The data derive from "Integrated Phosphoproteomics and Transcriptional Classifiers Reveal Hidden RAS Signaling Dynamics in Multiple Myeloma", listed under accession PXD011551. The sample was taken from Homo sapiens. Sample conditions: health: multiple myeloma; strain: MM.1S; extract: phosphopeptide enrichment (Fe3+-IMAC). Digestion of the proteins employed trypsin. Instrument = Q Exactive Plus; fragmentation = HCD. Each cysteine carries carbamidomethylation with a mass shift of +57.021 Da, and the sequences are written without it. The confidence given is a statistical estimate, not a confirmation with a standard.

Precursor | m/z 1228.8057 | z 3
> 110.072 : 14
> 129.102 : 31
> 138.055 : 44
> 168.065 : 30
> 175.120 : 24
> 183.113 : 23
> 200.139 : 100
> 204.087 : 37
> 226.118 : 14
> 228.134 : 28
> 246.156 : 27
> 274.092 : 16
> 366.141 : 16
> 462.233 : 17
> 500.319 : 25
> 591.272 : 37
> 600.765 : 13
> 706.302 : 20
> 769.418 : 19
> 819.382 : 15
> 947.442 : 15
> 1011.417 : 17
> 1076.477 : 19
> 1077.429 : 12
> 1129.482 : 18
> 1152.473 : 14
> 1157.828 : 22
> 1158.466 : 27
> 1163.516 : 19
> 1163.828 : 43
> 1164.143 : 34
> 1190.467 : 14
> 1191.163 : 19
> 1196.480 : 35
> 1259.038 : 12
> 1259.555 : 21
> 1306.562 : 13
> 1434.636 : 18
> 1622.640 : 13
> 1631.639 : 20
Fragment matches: 175.120 (y1 +R) | 246.156 (y2 +A) | 462.233 (y4 +SE) | 591.272 (y5 +E) | 706.302 (y6 +D) | 819.382 (y7 +L) | 947.442 (y8 +Q) | 1076.477 (y9 +E) | 1306.562 (y11 +TE) | 1434.636 (y12 +Q) | 228.134 (b2 +NI) | 1259.038 (y21-H3PO4^2) | 1622.640 (y27-H3PO4^2) | 200.139 (a2) | 110.072 (imm. H)
Interpretation: NIDDAS[Phospho]QMDLFHRDS[Phospho]DDDQTEEQLDESEAR [0.90]
Elemental formula: C140H216N42O69P2S | Theoretical neutral mass: 3683.3880 Da | Matched intensity: 39% | Cleavages seen: 11 of 29 | Observed mass: 3683.395 Da